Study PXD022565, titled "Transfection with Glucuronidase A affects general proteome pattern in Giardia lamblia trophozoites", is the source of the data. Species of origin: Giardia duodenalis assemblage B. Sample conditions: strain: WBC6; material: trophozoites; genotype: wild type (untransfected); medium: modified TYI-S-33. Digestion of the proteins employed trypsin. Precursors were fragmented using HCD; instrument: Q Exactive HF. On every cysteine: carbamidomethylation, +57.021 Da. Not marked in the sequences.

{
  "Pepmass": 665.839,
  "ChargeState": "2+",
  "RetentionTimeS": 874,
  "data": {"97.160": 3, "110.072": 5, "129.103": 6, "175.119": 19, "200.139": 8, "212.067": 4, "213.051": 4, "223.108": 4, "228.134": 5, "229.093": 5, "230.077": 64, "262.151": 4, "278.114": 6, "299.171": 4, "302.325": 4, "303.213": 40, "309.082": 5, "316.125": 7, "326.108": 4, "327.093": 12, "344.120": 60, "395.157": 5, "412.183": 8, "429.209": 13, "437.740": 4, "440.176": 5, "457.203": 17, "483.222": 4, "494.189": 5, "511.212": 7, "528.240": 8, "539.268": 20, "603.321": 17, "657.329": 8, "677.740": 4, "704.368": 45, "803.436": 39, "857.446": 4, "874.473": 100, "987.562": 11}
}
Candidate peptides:
1. DNNLAVTGQDKR 50%
2. DNNIAVTGQDKR 50%
Precursor neutral mass: 1329.663 Da
Peak assignments, taking the likeliest candidate: y1 175.119, int(NL-CO) 200.139, b2-H2O 212.067, b2-NH3 213.051, int(NL) 228.134, int(NN) 229.093, b2 230.077, int(NLA) 299.171, y2 303.213, a3 316.125, b3-H2O 326.108, b3-NH3 327.093, b3 344.120, a4 429.209, y8^2 437.740, b4-NH3 440.176, b4 457.203, b5-NH3 511.212, b5 528.240, y5 603.321, parent-NH3^2 657.329, y6 704.368, y7 803.436, y8-NH3 857.446, y8 874.473, y9 987.562